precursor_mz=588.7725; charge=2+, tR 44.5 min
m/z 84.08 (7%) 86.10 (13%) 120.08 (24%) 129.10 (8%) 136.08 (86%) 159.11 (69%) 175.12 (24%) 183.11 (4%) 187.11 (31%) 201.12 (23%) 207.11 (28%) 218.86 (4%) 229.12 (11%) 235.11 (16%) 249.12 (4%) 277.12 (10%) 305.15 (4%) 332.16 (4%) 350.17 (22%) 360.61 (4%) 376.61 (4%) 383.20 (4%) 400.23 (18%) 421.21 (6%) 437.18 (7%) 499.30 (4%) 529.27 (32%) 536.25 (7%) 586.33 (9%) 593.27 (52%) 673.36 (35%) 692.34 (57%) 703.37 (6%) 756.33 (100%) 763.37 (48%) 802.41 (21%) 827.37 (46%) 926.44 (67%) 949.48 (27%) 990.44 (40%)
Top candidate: SVYAYGVM[+15.9949]DR
Confidence: 0.99
Molecular formula: C51H77N13O17S
Precursor error: +2.0 ppm
Share of listed intensity explained: 75%
Source protein: Proteasome subunit beta type-5 (PSMB5, P28074)
Position in protein: 191-200
Precursor neutral mass: 1175.530 Da
Marked peaks: [(136.08, "imm Y"), (159.11, "a2"), (175.12, "y1"), (187.11, "b2"), (207.11, "internal-YA-CO"), (235.11, "internal-YA"), (332.16, "b3-H2O"), (350.17, "b3"), (421.21, "b4"), (437.18, "y3"), (529.27, "y5-CH4SO"), (536.25, "y4"), (593.27, "y5"), (692.34, "y6-CH4SO"), (756.33, "y6"), (763.37, "y7-CH4SO"), (827.37, "y7"), (926.44, "y8-CH4SO"), (990.44, "y8")]
Probably mixed in: EVFESSVPQR [z=2] - b2 229.12, y3 400.23, y4 499.30, y5 586.33, y6 673.36, y7 802.41, y8 949.48

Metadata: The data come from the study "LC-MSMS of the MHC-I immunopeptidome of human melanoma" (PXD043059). In terms of species, the sample is from Homo sapiens. The samples were not digested with a protease. Recorded on orbitrap.